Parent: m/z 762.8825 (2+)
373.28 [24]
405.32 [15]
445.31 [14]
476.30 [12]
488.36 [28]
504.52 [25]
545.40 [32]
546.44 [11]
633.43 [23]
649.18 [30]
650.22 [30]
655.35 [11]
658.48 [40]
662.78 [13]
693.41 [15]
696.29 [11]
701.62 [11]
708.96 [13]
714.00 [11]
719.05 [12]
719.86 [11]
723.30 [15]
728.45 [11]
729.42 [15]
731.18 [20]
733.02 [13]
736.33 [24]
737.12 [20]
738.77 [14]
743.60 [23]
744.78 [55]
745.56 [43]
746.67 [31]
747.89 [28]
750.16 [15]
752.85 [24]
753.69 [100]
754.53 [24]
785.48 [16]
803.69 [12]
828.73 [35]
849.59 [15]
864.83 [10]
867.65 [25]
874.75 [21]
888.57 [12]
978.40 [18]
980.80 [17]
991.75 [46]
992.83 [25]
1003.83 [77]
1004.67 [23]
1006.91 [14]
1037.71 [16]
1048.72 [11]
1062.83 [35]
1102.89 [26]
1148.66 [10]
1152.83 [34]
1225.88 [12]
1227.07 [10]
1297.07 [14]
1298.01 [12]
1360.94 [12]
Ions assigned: 373.28 y3, 488.36 y4, 545.40 y5, 658.48 y6, 828.73 y8, 991.75 y9, 1062.83 y10, 1225.88 y11, 649.18 y12^2+, 867.65 b8, 980.80 b9, 1037.71 b10, 1152.83 b11, 445.31 b4-H2O, 849.59 b8-H2O, 1360.94 b13-H2O, 753.69 p-H2O^2+, 546.44 y5 isotope, 992.83 y9 isotope, 1227.07 y11 isotope
Plausible peptides:
- EVAYAYGILGDPEK: 99%
Chemical formula: C70H105N15O23
Calculated monoisotopic mass: 1523.7508 Da
Mass error: -0.2 ppm
Intensity explained: 39%
Bond coverage: 9 of 13
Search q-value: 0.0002
Protein's organism: Selaginella moellendorffii
Measured neutral mass: 1523.750 Da

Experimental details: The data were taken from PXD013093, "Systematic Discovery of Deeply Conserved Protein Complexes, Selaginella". Organism of origin: Selaginella moellendorffii. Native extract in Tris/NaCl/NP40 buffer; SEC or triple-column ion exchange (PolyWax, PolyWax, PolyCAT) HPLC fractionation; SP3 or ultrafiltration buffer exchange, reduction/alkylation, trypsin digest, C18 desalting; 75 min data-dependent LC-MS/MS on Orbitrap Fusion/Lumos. Recorded for this sample: run type: fraction series; material: green tissue; extract: native protein extract, size exclusion chromatography; fraction: SEC fraction 03. Digested with trypsin. Acquisition was done on Orbitrap Fusion Lumos. Fragments were measured at unit resolution, so match them within 0.5 m/z.